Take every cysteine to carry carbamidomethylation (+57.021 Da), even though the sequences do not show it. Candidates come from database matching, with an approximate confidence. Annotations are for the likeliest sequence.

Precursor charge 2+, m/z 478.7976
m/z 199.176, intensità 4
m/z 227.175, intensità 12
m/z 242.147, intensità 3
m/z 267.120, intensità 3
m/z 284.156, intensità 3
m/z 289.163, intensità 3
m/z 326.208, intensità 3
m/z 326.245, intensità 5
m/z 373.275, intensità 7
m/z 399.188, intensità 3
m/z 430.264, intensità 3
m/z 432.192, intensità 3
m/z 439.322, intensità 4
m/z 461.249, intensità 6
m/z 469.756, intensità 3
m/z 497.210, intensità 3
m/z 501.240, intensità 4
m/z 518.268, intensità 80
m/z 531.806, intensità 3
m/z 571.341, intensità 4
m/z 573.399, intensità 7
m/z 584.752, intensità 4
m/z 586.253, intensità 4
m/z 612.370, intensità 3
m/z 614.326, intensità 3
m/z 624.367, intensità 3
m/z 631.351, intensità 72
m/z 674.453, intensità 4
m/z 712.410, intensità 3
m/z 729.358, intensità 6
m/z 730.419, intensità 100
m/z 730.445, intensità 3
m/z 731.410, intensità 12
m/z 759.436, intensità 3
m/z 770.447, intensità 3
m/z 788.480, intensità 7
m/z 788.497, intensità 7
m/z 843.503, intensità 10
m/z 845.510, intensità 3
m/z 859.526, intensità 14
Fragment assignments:
y2 +NR	289.163
y4 +AT	461.249
y5 +G	518.268
y6 +I	631.351
y7 +V	730.419
y8 +I	843.503
b2 +II	227.175
b3 +V	326.245
b4 +I	439.322
y5-17	501.240
y6-17	614.326
y7-18	712.410
IGA internal	242.147
Rank 1: IIVIGATNR
Confidence: high
Elemental formula: C42H77N13O12
Error: -0.9 ppm
Explained intensity: 70%
Cleavages seen: 6 of 8
Observed mass: 955.581 Da

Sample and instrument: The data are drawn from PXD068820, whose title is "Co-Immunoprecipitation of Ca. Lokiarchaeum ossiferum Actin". Sample organism: Candidatus Lokiarchaeum ossiferum. The sample: material: formaldehyde-crosslinked cell lysate; treatment: anti-Lokiactin antibody pull-down; extract: immunoprecipitation, on-bead digest. Cleaved with trypsin. Measurements were performed with timsTOF HT as the instrument.